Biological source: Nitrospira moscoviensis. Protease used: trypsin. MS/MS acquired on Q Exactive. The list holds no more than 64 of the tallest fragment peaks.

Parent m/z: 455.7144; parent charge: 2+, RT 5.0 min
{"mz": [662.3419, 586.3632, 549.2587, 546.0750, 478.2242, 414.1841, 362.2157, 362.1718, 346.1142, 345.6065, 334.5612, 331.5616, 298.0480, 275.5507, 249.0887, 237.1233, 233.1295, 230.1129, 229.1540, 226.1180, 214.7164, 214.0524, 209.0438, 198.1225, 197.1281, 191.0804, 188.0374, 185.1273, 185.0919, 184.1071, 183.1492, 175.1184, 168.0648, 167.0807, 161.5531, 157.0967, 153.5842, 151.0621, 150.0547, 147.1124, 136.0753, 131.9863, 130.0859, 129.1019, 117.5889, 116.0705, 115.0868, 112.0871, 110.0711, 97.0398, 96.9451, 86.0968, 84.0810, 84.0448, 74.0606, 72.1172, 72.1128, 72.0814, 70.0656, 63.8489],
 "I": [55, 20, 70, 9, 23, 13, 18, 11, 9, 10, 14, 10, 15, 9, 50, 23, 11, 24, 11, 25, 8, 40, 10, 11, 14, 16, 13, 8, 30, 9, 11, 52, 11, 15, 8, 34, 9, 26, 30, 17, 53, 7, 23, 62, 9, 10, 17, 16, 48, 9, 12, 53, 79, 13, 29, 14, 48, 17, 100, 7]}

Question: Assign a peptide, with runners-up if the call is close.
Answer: TM[+15.9949]LASSER
Assignment confidence: good
Competing matches: none close

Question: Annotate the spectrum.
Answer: 175.1184 is y1, 478.2242 is y4, 549.2587 is y5, 662.3419 is y6, 249.0887 is b2, 362.1718 is b3, 185.0919 is b2-CH4SO, 74.0606 is a1, 84.0448 is immonium E-H2O, 86.0968 is immonium L/I, 112.0871 is immonium R-NH3